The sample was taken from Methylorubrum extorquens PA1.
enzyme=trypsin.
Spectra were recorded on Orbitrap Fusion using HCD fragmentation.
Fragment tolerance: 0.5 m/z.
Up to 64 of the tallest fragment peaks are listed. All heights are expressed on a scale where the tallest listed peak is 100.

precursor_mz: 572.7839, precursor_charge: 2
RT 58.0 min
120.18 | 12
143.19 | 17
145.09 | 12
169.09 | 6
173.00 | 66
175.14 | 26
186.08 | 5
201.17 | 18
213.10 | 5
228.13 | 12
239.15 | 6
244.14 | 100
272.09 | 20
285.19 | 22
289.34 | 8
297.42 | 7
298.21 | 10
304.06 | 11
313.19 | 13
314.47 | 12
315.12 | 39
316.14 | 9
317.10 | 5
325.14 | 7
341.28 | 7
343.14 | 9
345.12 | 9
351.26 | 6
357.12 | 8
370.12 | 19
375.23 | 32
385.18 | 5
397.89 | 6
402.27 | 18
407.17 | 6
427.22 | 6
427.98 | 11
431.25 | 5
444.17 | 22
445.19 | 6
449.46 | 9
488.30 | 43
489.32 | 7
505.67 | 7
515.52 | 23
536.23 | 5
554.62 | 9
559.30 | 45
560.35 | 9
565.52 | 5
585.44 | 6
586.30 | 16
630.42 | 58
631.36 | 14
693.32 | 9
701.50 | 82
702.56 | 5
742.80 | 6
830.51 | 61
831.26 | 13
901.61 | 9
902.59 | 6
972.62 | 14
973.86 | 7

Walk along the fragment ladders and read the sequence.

The precursor sits at m/z 572.7839 with charge 2+, so the neutral mass is 1143.553 Da.

y-ion ladder, read starting at the C-terminus, from H2O plus a proton (19.018):
y1 175.14: +156.12 = R
y2 304.06: +128.92 = E
y3 375.23: +71.17 = A
y4 488.30: +113.07 = L/I
y5 559.30: +71.00 = A
y6 630.42: +71.12 = A
y7 701.50: +71.08 = A
y8 830.51: +129.01 = E
y9 901.61: +71.10 = A
y10 972.62: +71.01 = A
Gap from the last y ion to MH+: 171.94 = a gap, perhaps A + T, or D + G

Take a proton (1.007) as the start and read the b series from the N-terminus:
b ion 173.00: +171.99 = a gap, perhaps A + T, or D + G
b ion 244.14: +71.14 = A
b ion 315.12: +70.98 = A
b ion 444.17: +129.05 = E
b ion 586.30: +142.13 = perhaps A + A

These steps get as far as [gap 171.99]AAEAAALAER, leaving the gaps open. L stands for leucine or isoleucine, which have the same mass.

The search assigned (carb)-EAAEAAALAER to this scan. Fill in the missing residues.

171.99: (carb)-E, 172.048 by calculation
Its calculated mass is 1143.552 Da, and the precursor gives 1143.553.

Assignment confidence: 0.90
Fragment assignments: {"244.14": "b2", "701.50": "y7", "173.00": "b1", "830.51": "y8", "630.42": "y6", "559.30": "y5", "488.30": "y4", "315.12": "b3", "375.23": "y3", "175.14": "y1", "444.17": "b4", "586.30": "b6", "972.62": "y10", "631.36": "y6 13C", "145.09": "a1", "304.06": "y2", "560.35": "y5 13C", "901.61": "y9", "489.32": "y4 13C", "427.22": "b4-NH3", "902.59": "y9 13C", "351.26": "y7++", "445.19": "b4 13C", "702.56": "y7 13C"}